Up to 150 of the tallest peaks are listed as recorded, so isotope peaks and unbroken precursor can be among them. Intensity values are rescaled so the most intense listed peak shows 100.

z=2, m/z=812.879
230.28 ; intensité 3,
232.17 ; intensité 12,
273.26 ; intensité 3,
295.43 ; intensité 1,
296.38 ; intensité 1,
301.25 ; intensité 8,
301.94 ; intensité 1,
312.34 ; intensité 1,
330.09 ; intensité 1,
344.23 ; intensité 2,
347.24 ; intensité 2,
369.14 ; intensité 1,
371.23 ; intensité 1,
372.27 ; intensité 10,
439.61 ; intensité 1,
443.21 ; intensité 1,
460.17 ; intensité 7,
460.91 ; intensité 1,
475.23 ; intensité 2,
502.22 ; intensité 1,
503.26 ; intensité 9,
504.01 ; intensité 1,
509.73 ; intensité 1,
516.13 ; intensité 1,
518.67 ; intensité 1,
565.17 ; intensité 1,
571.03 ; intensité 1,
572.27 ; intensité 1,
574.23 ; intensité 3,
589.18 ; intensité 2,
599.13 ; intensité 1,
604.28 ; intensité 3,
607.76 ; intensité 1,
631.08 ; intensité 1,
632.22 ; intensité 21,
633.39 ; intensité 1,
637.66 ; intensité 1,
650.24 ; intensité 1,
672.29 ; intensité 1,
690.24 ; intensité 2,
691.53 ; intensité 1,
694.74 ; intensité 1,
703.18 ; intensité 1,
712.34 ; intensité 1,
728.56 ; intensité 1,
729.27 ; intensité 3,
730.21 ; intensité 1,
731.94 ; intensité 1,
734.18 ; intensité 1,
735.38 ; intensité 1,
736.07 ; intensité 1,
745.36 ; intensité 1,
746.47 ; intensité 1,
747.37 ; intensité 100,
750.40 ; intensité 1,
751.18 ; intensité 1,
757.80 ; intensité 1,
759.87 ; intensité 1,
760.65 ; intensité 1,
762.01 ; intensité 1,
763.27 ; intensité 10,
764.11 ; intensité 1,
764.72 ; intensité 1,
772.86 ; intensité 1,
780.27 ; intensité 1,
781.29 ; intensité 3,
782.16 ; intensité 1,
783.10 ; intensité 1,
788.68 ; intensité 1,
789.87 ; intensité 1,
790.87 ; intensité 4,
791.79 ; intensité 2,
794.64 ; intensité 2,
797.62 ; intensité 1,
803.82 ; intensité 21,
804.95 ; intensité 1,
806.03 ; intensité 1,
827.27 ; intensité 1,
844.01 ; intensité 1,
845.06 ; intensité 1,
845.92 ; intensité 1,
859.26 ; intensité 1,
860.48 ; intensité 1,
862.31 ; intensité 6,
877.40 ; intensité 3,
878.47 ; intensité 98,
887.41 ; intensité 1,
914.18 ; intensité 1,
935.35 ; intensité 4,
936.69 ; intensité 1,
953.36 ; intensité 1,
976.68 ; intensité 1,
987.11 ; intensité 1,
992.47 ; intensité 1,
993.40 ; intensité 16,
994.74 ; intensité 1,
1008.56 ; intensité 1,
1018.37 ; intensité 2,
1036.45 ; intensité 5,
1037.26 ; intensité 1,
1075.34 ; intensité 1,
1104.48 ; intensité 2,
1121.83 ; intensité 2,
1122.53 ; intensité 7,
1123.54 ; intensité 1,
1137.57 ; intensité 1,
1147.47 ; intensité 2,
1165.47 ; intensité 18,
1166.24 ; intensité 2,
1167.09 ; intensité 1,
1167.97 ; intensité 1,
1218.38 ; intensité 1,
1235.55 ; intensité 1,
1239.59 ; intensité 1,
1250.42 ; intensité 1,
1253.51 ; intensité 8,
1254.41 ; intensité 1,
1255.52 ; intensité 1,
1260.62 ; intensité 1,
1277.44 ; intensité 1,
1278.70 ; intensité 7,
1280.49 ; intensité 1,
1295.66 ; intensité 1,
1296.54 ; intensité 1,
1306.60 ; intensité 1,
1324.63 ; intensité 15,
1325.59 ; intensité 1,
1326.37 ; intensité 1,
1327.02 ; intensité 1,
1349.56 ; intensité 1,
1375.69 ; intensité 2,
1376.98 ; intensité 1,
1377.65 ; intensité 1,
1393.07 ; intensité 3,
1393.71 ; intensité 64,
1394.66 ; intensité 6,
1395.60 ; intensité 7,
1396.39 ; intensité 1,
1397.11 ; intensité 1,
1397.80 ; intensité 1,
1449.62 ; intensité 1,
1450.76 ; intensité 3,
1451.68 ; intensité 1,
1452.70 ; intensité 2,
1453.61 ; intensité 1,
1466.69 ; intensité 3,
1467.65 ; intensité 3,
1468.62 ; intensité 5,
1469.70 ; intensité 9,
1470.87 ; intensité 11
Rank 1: [TMT6plex]-AAMEMN[Deamidated]GTEIDGR [high]
Mods: a TMT 6/10/11-plex tag on the N-terminus and deamidation on N6; Chemical formula: C62[13C]4H110N17[15N]O25S2; Monoisotopic mass: 1623.7435 Da; Bond coverage: 12 of 12
Identified fragments:
  232.17 y2 +GR
  460.17 y4 +ID
  589.18 y5 +E
  747.37 y7 +GT
  862.31 y8 +N[Deamidated]
  993.40 y9 +M
  1122.53 y10 +E
  1253.51 y11 +M
  1324.63 y12 +A
  301.25 b1 +[TMT6plex]-A
  372.27 b2 +A
  503.26 b3 +M
  632.22 b4 +E
  763.27 b5 +M
  878.47 b6 +N[Deamidated]
  935.35 b7 +G
  1036.45 b8 +T
  1165.47 b9 +E
  1278.70 b10 +I
  1393.71 b11 +D
  1450.76 b12 +G
  729.27 y7-H2O
  1104.48 y10-H2O
  1147.47 b9-H2O
  1375.69 b11-H2O
  273.26 a1
  344.23 a2
  604.28 a4
  803.82 precursor-H2O++
  633.39 b4 13C
  730.21 y7-H2O 13C
  764.11 b5 13C
  1037.26 b8 13C
  1123.54 y10 13C
  1254.41 y11 13C
  1325.59 y12 13C
  1394.66 b11 13C
  1451.68 b12 13C

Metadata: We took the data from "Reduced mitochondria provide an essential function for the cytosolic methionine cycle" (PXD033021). Sample organism: Paratrimastix pyriformis. Sample details: material: cells; tmt channels: differential centrifugation subcellular fractions (LOPIT). Peptides were generated by digestion with trypsin. Mass spectrometer Orbitrap Fusion, fragmentation CID. Fragment masses are of low resolution, good to about 0.5 m/z.